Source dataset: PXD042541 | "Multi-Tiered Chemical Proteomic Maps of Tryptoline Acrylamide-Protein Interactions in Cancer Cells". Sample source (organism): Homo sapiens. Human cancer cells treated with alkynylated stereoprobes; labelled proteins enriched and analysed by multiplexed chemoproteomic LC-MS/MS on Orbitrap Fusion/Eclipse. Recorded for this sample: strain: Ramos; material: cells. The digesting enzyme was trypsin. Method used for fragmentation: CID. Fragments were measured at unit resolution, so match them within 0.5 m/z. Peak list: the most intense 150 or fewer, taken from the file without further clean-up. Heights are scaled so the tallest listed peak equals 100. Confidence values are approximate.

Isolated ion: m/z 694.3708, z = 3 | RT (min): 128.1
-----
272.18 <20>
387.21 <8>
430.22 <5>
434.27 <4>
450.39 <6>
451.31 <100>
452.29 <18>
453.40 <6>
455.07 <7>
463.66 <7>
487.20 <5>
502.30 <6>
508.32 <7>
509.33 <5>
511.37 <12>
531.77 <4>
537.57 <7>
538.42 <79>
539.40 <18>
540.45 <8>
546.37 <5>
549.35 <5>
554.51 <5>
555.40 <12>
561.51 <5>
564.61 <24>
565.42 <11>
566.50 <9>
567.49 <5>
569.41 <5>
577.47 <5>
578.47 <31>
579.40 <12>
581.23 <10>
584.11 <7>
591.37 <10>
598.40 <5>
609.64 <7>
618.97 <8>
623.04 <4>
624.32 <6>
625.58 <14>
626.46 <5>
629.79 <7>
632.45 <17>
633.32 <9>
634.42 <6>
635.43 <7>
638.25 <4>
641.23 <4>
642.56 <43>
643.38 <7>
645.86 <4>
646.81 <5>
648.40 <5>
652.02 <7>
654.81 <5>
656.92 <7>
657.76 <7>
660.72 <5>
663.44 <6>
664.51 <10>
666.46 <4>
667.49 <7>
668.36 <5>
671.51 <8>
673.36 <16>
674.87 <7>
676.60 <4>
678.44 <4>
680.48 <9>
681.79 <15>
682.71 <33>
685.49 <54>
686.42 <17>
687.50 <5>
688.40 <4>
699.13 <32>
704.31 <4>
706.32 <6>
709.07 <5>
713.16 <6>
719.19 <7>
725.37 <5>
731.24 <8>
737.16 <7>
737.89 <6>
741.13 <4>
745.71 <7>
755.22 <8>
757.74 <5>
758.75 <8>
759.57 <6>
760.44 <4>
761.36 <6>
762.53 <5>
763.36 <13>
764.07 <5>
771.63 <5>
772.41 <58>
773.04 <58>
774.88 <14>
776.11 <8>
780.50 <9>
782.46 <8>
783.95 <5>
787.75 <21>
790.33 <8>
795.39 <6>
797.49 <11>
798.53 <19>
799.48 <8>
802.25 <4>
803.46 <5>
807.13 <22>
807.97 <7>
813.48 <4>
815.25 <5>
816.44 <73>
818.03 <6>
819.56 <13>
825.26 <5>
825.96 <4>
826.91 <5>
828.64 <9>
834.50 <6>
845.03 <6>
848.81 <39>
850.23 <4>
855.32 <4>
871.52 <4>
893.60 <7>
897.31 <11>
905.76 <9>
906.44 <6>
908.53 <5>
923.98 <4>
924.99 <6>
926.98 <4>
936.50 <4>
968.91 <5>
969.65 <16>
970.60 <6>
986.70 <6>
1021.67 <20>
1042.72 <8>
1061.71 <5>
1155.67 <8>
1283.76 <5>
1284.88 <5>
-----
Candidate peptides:
1. [+304.2071]-EFDTN[+0.9840]GWQLFSK[+304.2071]: strong, 95%
Mods: a TMTpro tag on the N-terminus, deamidation on N5 and a TMTpro tag on K12
Chemical formula: C84[13C]14H143N17[15N]4O28
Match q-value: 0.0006
Organism: Homo sapiens
Observed mass: 2080.091 Da
Residues the ladder does not order: E1-T4, N5-G6
Assigned peaks:
  451.31 y1
  538.42 y2
  685.49 y3
  798.53 y4
  797.49 b4
  969.65 b6
  1155.67 b7
  578.47 b7^2+
  642.56 b8^2+
  699.13 b9^2+
  772.41 b10^2+
  667.49 y3-H2O
  678.44 b3-H2O
  807.13 b11-H2O^2+
  452.29 y1 13C
  539.40 y2 13C
  686.42 y3 13C
  799.48 y4 13C
  970.60 b6 13C